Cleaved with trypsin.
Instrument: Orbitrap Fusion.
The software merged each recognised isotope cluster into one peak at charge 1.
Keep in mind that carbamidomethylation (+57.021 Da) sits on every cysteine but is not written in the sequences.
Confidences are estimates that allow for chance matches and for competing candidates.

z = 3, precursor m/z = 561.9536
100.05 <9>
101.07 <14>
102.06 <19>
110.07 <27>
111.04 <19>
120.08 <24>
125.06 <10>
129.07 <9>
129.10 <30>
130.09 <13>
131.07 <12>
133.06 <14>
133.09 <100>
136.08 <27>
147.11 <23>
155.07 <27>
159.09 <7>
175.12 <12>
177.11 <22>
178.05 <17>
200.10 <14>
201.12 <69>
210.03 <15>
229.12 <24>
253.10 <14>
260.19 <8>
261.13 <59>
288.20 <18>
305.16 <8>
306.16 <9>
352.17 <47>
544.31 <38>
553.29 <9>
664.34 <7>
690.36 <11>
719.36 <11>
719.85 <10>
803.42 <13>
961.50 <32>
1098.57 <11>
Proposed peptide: VEQAGTHGTLSWELR - very high
Error: +0.8 ppm; Explained intensity: 32%
Assignments:
* 175.12 = y1
* 288.20 = y2
* 690.36 = y5
* 961.50 = y8
* 1098.57 = y9
* 664.34 = y12(2+)
* 229.12 = b2
* 719.36 = y13-H2O(2+)
* 719.85 = y13-NH3(2+)
* 201.12 = a2
* 101.07 = immonium Q
* 102.06 = immonium E
* 110.07 = immonium H
* 159.09 = immonium W